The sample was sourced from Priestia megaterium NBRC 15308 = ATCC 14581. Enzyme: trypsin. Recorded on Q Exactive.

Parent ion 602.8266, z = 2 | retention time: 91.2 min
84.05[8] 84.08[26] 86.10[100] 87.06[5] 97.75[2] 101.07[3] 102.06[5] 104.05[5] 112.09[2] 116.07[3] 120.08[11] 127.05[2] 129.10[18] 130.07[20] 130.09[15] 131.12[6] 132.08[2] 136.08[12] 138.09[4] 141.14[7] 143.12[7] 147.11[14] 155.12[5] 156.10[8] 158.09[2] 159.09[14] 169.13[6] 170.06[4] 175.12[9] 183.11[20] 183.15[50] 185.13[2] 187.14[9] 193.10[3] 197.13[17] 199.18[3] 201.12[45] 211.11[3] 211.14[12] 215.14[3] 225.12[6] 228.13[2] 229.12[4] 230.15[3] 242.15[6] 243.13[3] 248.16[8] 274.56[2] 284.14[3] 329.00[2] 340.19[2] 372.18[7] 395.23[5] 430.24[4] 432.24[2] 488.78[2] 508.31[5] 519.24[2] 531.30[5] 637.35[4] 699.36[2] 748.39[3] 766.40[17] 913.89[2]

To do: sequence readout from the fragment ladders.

Precursor at m/z 602.8266 and 2+, hence neutral mass 1203.639 Da.

The y ions, taken from the C-terminus, build up from water plus a proton (19.018):
y1 147.11: +128.09 = K
y2 248.16: +101.05 = T
y3 395.23: +147.07 = F
y4 508.31: +113.08 = L/I
y5 637.35: +129.04 = E
y6 766.40: +129.05 = E
Intact peptide (MH+) less the final y ion: 438.25 = an unresolved gap

What the steps support is [438.25]EELFTK; they leave the rest open. I and L are not distinguished.

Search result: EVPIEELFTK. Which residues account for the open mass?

Gap 438.25 -> EVPI (438.248)
Whole peptide: calculated 1203.639 Da, measured 1203.639.

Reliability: very high
Fragment ions: y(1) = 147.11 | y(2) = 248.16 | y(3) = 395.23 | y(4) = 508.31 | y(5) = 637.35 | y(6) = 766.40 | y(8)++ = 488.78 | b(2) = 229.12 | y(1)-H2O = 129.10 | y(1)-NH3 = 130.09 | y(2)-H2O = 230.15 | y(6)-H2O = 748.39 | b(2)-H2O = 211.11 | a(1) = 102.06 | a(2) = 201.12 | internal VP-CO = 169.13 | internal PI-CO = 183.15 | internal VP = 197.13 | internal PI = 211.14 | internal IE-CO = 215.14 | internal IE-H2O = 225.12 | internal IE = 243.13 | internal PIE = 340.19 | internal IEE = 372.18 | Imm-E-H2O = 84.05 | Imm-K-NH3 = 84.08 | Imm-L/I = 86.10 | Imm-F = 120.08